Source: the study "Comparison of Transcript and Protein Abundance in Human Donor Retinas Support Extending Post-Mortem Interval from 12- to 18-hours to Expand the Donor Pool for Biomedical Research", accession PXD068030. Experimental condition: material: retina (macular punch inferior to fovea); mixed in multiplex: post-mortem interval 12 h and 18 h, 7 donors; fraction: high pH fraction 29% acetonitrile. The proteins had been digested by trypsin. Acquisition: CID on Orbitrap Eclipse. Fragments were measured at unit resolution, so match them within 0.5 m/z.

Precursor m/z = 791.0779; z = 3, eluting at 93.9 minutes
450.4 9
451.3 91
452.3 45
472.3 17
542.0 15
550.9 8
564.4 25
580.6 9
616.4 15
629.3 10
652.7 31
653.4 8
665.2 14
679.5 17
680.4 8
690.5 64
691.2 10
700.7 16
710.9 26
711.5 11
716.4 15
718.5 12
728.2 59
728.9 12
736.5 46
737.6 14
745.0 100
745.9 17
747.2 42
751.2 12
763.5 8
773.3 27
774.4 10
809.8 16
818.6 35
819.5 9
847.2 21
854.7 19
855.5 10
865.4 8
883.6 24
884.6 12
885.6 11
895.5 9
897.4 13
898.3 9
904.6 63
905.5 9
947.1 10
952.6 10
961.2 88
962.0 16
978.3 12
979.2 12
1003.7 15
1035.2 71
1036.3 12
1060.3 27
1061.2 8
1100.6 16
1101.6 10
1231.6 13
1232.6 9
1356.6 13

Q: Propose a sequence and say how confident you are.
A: (tmtpro)-FPSESTFMQEFGDLK(tmtpro)
Conf.: very strong
Alternatives: n/a

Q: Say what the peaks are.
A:
- 451.3: y1
- 542.0: b7-18^2
- 550.9: b7^2
- 564.4: y2
- 616.4: b8^2
- 679.5: y3
- 718.5: y4-18
- 736.5: y4
- 737.6: y4 13C
- 745.0: b10^2
- 818.6: b11^2
- 847.2: b12^2
- 883.6: y5
- 884.6: y5 13C
- 895.5: b13-18^2
- 904.6: b13^2
- 961.2: b14^2
- 1100.6: b7
- 1101.6: b7 13C
- 1231.6: b8
- 1232.6: b8 13C

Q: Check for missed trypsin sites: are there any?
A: Count: 0.

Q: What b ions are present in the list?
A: b7, b8, b10, b11, b12, b13 and b14.

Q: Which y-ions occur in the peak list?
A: y1, y2, y3, y4 and y5.